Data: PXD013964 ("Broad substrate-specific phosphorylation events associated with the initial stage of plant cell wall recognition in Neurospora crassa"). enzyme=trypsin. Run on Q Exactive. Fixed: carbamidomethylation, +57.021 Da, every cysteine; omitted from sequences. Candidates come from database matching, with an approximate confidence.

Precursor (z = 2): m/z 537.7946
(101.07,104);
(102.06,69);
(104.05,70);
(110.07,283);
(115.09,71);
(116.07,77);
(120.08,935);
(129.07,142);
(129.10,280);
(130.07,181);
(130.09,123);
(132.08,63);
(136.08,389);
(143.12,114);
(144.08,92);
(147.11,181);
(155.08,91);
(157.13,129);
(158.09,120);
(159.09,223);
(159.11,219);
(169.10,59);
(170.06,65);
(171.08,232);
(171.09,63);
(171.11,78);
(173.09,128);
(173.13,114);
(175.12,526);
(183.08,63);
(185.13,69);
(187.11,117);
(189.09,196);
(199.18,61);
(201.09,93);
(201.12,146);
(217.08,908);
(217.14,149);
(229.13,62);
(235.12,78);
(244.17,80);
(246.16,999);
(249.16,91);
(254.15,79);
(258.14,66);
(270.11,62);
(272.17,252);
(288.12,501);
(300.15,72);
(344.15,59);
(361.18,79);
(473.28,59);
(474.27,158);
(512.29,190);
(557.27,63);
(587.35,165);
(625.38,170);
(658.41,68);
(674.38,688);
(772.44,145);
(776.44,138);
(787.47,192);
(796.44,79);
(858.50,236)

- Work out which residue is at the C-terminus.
  Arginine, R.

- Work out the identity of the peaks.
  246.16 y2; 217.08 b2; 674.38 y6; 175.12 y1; 288.12 b3; 858.50 y8; 189.09 a2; 787.47 y7; 587.35 y5; 474.27 y4; 201.12 internal LS; 157.13 internal AL-CO; 158.09 y1-NH3; 173.13 internal LS-CO; 361.18 y3; 300.15 internal DAL; 185.13 internal AL; 229.13 y2-NH3; 270.11 b3-H2O; 344.15 y3-NH3

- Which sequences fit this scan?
  TDALSILDAR (confidence 0.99)

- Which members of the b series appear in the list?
  b2 and b3.